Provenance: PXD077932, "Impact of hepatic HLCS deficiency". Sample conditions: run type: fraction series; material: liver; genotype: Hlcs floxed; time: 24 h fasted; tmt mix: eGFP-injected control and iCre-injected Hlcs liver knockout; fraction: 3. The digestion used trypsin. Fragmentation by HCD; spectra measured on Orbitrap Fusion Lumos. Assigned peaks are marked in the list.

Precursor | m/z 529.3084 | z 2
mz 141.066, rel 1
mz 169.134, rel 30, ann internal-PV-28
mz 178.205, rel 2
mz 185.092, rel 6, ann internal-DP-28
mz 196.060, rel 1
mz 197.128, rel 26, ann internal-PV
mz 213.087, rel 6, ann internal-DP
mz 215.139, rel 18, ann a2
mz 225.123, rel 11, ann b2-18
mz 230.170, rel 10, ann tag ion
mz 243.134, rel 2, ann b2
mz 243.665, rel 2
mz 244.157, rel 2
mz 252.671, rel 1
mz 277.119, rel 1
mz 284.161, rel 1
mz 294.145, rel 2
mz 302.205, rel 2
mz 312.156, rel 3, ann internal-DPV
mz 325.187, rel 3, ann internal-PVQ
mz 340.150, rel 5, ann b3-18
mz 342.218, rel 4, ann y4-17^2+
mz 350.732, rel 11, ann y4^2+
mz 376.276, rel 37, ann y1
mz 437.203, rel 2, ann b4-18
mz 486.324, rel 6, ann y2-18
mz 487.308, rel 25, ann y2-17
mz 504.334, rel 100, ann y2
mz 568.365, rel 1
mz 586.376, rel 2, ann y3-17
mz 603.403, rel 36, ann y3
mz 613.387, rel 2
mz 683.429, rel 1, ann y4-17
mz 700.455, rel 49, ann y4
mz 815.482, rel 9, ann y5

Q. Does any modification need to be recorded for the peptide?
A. Yes. What should be reported: a TMT 6/10/11-plex tag on K7.

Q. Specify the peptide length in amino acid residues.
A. The peptide is 7 residues long.

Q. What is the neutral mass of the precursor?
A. M = (m/z − 1.00728) × 2 = 1056.602 Da.

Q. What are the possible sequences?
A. ELDPVQK[TMT6plex]
Confidence: very high

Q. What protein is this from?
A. ATP synthase peripheral stalk subunit F6, mitochondrial (Atp5pf, P97450), residues 35 to 41; the same sequence is also encoded elsewhere (other genes: 1).